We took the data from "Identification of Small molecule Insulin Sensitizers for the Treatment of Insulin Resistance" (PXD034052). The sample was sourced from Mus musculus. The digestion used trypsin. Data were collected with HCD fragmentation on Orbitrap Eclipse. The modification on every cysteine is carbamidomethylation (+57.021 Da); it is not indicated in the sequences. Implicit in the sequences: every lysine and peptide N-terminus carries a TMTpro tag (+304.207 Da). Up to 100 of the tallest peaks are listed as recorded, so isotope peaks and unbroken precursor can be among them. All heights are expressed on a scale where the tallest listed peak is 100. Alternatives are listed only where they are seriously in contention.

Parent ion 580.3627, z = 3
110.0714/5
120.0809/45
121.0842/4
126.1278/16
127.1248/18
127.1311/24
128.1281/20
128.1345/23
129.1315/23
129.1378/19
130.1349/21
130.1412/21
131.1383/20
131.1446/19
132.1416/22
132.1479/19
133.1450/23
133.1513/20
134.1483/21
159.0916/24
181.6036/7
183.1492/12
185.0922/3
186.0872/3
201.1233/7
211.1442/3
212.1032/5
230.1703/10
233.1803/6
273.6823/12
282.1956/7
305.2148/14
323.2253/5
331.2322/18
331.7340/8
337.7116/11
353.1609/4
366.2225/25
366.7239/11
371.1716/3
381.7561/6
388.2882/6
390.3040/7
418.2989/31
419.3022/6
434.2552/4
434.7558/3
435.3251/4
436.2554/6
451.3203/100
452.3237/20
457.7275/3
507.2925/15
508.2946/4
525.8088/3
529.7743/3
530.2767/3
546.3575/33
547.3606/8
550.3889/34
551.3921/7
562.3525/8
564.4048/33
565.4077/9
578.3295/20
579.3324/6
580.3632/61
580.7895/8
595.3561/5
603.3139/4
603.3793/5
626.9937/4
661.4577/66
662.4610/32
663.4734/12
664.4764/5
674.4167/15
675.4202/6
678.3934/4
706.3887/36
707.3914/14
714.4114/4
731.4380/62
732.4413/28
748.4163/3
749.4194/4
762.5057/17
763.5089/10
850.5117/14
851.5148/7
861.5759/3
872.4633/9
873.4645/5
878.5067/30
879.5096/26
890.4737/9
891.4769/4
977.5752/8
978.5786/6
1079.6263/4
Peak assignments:
451.3203: y_1
564.4048: y_2
661.4577: y_3
331.2322: y_3++
762.5057: y_4
381.7561: y_4++
861.5759: y_5
418.2989: b_1
546.3575: b_2
674.4167: b_3
731.4380: b_4
878.5067: b_5
977.5752: b_6
714.4114: b_4-NH3
390.3040: a_1
850.5117: a_5
580.3632: parent+++
183.1492: internal-PL-CO
186.0872: internal-QG
201.1233: internal-VT
211.1442: internal-PL
120.0809: imm(F)
305.2148: whole tag
126.1278: reporter
127.1248: reporter
127.1311: reporter
128.1281: reporter
128.1345: reporter
129.1315: reporter
129.1378: reporter
130.1349: reporter
130.1412: reporter
131.1383: reporter
131.1446: reporter
132.1416: reporter
132.1479: reporter
133.1450: reporter
133.1513: reporter
134.1483: reporter
121.0842: imm(F) isotope
331.7340: y_3++ isotope
419.3022: b_1 isotope
452.3237: y_1 isotope
547.3606: b_2 isotope
565.4077: y_2 isotope
662.4610: y_3 isotope
675.4202: b_3 isotope
732.4413: b_4 isotope
763.5089: y_4 isotope
851.5148: a_5 isotope
879.5096: b_5 isotope
978.5786: b_6 isotope
Best candidate: LQQGFVTPLK, probability 99%
Modifications: only the fixed ones
Theoretical neutral mass: 1738.0638 Da
Matched intensity: 73%
Bond coverage: 9 of 9
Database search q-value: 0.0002
Organism: Mus musculus
Measured neutral mass: 1738.066 Da
Order taken from the database: none